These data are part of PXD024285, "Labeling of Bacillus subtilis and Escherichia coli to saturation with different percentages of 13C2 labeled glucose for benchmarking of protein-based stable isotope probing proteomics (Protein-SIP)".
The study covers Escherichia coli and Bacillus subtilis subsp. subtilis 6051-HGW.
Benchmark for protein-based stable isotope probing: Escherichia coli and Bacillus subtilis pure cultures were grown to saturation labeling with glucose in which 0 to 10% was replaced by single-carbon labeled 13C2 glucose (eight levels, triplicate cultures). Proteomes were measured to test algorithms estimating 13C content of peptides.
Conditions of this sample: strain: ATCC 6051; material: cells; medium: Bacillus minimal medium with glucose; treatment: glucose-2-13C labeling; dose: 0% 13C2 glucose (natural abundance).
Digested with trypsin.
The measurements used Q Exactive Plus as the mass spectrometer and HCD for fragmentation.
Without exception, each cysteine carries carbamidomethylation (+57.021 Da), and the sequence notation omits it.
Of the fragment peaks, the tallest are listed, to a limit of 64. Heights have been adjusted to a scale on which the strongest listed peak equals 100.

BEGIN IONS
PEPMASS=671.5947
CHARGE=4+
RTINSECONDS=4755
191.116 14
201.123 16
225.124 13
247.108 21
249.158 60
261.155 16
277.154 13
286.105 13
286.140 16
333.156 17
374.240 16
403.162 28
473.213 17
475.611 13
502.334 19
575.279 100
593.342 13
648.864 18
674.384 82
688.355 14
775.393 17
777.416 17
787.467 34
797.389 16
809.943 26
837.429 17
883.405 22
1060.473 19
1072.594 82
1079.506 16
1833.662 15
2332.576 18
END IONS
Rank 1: QYQAKEETSTGFQLGDLIGDKLNK 90%
Mods: none
Elemental formula: C117H187N31O41
Theoretical neutral mass: 2682.3501 Da
Share of listed intensity explained: 50%
Bonds covered: 8 of 23
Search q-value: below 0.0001
Species: Bacillus subtilis
Observed mass: 2682.350 Da
Order not shown by the fragments: Q1-S9, T10-Q13, G15-L17, G19-D20, N23-K24
Fragment annotation: 261.155 y2; 286.140 int. LGD; 333.156 int. GFQ; 374.240 y3; 403.162 b3-NH3; 473.213 b4-H2O; 502.334 y4; 593.342 y11++; 648.864 y12-NH3++; 674.384 y6; 787.467 y7; 809.943 y15++; 883.405 b16-H2O++; 1072.594 y10